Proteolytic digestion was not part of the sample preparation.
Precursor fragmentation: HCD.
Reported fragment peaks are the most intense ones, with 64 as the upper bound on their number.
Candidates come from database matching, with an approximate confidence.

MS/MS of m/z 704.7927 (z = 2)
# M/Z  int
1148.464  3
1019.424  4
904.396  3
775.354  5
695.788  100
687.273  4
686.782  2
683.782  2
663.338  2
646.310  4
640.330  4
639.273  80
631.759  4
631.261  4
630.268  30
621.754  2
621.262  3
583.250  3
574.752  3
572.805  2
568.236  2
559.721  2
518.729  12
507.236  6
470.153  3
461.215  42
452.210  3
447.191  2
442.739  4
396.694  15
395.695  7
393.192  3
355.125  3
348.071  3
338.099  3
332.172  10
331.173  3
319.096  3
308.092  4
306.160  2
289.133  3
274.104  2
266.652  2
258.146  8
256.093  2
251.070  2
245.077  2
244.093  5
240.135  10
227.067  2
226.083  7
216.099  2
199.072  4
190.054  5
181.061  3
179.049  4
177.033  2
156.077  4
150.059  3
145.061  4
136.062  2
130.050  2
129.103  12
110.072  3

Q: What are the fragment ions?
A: 695.788 precursor-H2O 2+; 461.215 y7 2+; 630.268 b10 2+; 396.694 y6 2+; 518.729 y8 2+; 332.172 y5 2+; 226.083 b2-H2O; 507.236 y4; 775.354 y6-NH3; 244.093 b2; 1019.424 y8-NH3; 631.759 y10-NH3 2+; 646.310 y5-NH3; 631.261 y10-H2O 2+; 393.192 y3; 470.153 b4-H2O; 904.396 y7-NH3; 355.125 b3-H2O; 621.262 b10-H2O 2+; 289.133 y2-NH3; 150.059 y1; 1148.464 y9-NH3; 452.210 y7-H2O 2+; 583.250 y9 2+; 216.099 a2; 245.077 ED internal; 306.160 y2; 663.338 y5; 621.754 b10-NH3 2+; 227.067 b2-NH3

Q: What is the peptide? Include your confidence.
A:
1) ENEDEERNSRM - 0.99

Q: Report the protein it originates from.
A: FAD synthase (Flad1, Q8R123), residues 482 to 492.

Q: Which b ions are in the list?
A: b2 and b10.

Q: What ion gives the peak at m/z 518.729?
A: m/z 518.729 = y8 2+; the last 8 residues (DEERNSRM), charge 2+.